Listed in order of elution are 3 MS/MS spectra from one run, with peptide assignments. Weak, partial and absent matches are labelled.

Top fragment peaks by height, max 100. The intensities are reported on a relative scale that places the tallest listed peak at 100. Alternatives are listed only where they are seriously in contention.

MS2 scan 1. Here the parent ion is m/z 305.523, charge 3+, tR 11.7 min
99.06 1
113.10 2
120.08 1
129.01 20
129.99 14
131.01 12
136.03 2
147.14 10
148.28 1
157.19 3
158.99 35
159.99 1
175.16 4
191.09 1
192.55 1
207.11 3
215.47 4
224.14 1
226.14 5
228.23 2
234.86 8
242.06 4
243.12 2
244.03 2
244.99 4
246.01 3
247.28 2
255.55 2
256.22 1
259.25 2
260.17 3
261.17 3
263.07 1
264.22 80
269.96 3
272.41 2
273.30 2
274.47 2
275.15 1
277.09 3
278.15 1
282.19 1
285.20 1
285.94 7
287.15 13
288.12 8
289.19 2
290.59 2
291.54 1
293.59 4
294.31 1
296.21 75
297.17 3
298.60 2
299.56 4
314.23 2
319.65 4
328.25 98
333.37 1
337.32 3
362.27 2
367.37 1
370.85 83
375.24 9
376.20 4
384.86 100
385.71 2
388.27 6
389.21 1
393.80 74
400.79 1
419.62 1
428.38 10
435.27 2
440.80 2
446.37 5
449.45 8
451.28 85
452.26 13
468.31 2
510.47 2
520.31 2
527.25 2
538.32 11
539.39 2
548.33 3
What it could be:
1) KPSRWLK | favoured, 75%
Precursor neutral mass: 913.547 Da
Fragment matches: 384.86 (b6(2+)) | 328.25 (b5(2+)) | 296.21 (b3-NH3) | 393.80 (y6(2+)) | 158.99 (imm. W) | 129.01 (y1-H2O) | 428.38 (y3-H2O) | 147.14 (y1) | 226.14 (b2) | 446.37 (y3) | 260.17 (y2)

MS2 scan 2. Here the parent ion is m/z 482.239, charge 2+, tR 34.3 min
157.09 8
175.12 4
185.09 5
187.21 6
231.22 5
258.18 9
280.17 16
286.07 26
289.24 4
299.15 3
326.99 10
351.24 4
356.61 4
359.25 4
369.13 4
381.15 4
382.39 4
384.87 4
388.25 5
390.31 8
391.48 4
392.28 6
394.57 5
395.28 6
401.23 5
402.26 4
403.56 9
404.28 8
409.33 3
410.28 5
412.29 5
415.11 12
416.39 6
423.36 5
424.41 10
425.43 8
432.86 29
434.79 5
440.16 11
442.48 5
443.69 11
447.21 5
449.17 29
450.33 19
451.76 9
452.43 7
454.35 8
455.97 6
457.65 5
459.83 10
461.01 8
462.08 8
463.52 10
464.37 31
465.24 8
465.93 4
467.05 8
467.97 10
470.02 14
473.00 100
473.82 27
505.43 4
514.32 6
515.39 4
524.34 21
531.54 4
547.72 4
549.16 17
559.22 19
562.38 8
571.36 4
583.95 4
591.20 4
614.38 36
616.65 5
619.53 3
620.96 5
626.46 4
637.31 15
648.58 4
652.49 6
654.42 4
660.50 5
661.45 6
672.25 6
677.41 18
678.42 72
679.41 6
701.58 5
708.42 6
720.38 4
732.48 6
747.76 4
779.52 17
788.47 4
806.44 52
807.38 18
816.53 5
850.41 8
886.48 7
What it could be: unassigned
Precursor neutral mass: 962.463 Da

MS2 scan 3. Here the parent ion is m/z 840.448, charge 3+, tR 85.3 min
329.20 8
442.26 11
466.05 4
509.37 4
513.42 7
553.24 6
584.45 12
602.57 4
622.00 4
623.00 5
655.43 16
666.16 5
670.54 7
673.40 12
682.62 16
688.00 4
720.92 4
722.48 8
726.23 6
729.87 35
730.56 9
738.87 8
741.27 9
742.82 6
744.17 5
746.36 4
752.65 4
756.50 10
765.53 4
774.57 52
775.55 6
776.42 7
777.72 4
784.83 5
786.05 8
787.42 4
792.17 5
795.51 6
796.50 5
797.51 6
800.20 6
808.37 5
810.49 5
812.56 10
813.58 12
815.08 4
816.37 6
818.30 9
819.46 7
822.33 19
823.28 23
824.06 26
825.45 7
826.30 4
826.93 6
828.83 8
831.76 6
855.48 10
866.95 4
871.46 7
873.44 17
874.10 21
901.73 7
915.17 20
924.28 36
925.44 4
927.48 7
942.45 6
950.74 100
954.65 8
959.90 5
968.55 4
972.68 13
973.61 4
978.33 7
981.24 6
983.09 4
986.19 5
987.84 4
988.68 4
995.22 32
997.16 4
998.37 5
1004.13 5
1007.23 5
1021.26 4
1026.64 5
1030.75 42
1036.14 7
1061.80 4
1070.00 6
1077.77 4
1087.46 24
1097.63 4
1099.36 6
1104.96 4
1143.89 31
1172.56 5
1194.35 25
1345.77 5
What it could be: unknown
Precursor neutral mass: 2518.322 Da

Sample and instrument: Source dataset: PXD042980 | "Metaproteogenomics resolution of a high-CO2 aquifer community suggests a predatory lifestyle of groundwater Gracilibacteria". Protease: trypsin. Which instrument and fragmentation? LTQ Orbitrap Elite and CID. Fragment tolerance: 0.5 m/z.